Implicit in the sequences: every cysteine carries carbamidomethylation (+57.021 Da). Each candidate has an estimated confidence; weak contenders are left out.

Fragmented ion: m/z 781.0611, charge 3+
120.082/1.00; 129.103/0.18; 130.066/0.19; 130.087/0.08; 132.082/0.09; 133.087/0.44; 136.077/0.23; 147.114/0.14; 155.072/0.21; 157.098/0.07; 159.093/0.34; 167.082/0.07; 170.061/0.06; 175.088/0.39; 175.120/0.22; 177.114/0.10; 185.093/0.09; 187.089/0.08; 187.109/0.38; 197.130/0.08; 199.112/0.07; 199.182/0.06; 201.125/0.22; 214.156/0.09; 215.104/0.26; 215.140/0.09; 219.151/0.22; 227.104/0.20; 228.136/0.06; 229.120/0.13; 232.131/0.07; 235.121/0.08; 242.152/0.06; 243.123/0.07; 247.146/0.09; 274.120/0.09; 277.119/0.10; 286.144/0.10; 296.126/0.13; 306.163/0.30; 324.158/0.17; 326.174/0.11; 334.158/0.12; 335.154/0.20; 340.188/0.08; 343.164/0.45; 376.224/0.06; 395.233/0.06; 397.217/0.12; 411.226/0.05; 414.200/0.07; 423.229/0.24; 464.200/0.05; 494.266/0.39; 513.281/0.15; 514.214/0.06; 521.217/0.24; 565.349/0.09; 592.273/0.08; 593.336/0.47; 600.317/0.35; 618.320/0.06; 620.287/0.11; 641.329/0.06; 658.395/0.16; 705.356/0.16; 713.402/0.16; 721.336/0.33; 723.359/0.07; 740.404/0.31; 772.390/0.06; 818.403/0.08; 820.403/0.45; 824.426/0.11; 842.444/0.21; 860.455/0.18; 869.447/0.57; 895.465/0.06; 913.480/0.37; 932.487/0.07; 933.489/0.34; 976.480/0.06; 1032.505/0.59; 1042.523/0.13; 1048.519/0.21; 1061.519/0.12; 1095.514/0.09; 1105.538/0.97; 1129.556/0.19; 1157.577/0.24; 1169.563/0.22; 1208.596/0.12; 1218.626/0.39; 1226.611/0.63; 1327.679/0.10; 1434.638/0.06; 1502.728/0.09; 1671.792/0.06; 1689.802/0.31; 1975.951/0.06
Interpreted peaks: y1+ +K = 147.114 | y3+ +TQ = 376.224 | y4+ +H = 513.281 | y5+ +S = 600.317 | y6+ +I = 713.402 | y7+ +E = 842.444 | y8+ +A = 913.480 | y9+ +E = 1042.523 | y10+ +S = 1129.556 | y11+ +P = 1226.611 | y13+ +FE = 1502.728 | b2+ +VF = 247.146 | b7+ = 740.404 | y1-H2O+ = 129.103 | y1-NH3+ = 130.087 | y7-H2O+ = 824.426 | y8-H2O+ = 895.465 | y11-H2O+ = 1208.596 | a2+ = 219.151 | PPE internal = 324.158 | PEV internal = 326.174 | PPEV internal = 423.229 | PPEVA internal = 494.266 | PSEAE internal = 514.214 | PPEVAV internal = 593.336 | imm(F) = 120.082
Suggested sequence: VFPPEVAVFEPSEAEISHTQK
Confidence: 99%
Other possibilities: none in contention
PTMs: none | Molecular formula: C107H161N25O34 | Calculated monoisotopic mass: 2340.1638 Da | Bonds covered: 13 of 20 | Measured neutral mass: 2340.161 Da | Order not shown by the fragments: V1-F2, P3-A7, F9-E10, T19-Q20

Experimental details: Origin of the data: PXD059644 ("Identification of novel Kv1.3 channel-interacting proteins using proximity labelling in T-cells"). Sample origin: Homo sapiens. Sample details: strain: Jurkat clone E6-1; material: cells; medium: RPMI-1640 with 10% FBS. The digesting enzyme was trypsin. The instrument was Q Exactive. Processing: isotope clusters collapsed and converted to charge 1; other peaks left as measured.